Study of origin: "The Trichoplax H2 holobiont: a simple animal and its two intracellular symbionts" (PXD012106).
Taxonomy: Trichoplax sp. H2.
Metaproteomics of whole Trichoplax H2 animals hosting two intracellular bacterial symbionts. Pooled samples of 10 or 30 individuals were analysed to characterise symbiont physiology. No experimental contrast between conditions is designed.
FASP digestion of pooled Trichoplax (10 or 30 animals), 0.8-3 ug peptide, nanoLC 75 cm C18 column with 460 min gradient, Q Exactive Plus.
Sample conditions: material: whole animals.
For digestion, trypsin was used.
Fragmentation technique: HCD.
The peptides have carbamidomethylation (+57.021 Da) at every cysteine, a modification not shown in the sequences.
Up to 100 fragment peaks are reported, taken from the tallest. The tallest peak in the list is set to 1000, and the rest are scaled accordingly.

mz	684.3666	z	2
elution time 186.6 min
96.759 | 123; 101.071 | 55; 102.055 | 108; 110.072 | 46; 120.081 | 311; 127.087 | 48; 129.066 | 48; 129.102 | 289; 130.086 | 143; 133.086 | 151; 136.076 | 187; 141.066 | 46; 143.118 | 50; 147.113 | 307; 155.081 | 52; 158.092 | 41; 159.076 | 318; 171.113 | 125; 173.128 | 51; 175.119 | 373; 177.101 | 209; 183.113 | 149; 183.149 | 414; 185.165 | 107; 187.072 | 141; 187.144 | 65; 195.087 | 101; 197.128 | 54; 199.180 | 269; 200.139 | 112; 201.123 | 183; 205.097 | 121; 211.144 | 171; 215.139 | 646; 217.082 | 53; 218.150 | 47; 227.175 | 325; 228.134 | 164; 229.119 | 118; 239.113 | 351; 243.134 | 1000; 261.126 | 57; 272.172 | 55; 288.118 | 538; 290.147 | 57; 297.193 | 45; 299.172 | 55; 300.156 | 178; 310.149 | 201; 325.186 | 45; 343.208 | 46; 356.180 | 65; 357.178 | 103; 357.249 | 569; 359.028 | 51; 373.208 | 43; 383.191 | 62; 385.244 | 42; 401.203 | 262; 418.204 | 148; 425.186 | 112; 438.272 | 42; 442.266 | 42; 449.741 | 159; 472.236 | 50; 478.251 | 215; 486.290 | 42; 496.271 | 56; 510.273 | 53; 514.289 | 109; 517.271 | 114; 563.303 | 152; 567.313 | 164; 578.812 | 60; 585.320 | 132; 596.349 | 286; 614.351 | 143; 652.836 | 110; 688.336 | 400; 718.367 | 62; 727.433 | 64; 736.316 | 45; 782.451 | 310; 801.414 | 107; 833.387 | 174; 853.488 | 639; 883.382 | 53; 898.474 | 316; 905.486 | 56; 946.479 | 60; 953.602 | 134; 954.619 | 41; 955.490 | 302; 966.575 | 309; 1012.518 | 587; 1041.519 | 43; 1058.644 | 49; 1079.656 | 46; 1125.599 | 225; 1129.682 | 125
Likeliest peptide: LELGGPLGNVQDR, 0.99
Modified residues: none
Molecular formula: C58H98N18O20
Precursor mass error: -1.3 ppm
Intensity explained: 34%
Measured neutral mass: 1366.719 Da
Peak annotations:
  101.071 immonium Q
  102.055 immonium E
  158.092 y1-NH3+
  175.119 y1+
  215.139 a2+
  228.134 int LGG
  243.134 b2+
  290.147 y2+
  300.156 int ELG
  325.186 int LGGP
  357.178 int ELGG
  418.204 y3+
  449.741 y8++
  478.251 y9++
  517.271 y4+
  563.303 y11++
  567.313 b6+
  688.336 y6+
  801.414 y7+
  898.474 y8+
  955.490 y9+
  1012.518 y10+
  1125.599 y11+
Probably mixed in: TGELLAVSPGVAPR (2+), giving b2+ 159.076, y2+ 272.172, b3+ 288.118, y3+ 343.208, b4+ 401.203, b5+ 514.289, b6+ 585.320, y6+ 596.349, y8+ 782.451, y9+ 853.488, y10+ 966.575, y11+ 1079.656